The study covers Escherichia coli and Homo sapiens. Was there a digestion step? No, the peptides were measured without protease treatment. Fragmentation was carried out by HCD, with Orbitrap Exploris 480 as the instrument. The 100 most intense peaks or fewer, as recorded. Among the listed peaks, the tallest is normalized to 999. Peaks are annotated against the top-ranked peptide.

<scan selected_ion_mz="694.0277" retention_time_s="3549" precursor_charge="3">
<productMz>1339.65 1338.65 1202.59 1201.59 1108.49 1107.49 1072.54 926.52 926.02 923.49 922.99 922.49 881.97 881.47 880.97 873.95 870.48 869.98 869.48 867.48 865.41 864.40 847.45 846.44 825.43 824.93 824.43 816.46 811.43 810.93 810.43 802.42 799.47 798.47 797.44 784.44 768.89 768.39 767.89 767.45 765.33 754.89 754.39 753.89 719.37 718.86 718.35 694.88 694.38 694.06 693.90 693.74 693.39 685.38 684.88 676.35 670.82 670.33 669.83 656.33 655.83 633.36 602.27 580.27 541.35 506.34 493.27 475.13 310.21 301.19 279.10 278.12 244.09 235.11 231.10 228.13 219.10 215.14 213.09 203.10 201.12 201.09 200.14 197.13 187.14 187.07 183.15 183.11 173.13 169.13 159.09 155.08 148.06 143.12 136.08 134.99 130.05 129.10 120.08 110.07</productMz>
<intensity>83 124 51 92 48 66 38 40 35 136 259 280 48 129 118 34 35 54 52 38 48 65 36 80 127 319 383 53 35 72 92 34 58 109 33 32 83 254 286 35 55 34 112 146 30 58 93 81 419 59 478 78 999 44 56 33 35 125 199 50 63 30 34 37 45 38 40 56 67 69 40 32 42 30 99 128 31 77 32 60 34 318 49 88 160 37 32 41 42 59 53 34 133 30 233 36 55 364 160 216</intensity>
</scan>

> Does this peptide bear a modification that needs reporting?
Nope.

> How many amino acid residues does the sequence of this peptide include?
18 residues in total.

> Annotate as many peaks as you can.
219.10 y2 +EA | 278.12 b2 +YN | 676.35 b5 +ELR | 846.44 b7 +VA | 1072.54 b9 +PE | 1201.59 b10 +E | 1338.65 b11 +H | 669.83 b11^2+ | 718.35 b12^2+ +P | 767.89 b13^2+ +V | 824.43 b14^2+ +L | 880.97 b15^2+ +L | 201.09 y2-18 | 922.49 b16-18^2+ | 310.21 internal PVL | 110.07 imm(H) | 136.08 imm(Y) | 670.33 b11^2+ isotope | 670.82 b11^2+ 2nd isotope | 718.86 b12^2+ isotope | 768.39 b13^2+ isotope | 768.89 b13^2+ 2nd isotope | 824.93 b14^2+ isotope | 825.43 b14^2+ 2nd isotope | 847.45 b7 isotope | 881.47 b15^2+ isotope | 881.97 b15^2+ 2nd isotope | 922.99 b16-18^2+ isotope | 923.49 b16-18^2+ 2nd isotope | 1202.59 b10 isotope | 1339.65 b11 isotope

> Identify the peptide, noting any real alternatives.
YNELRVAPEEHPVLLTEA (99%)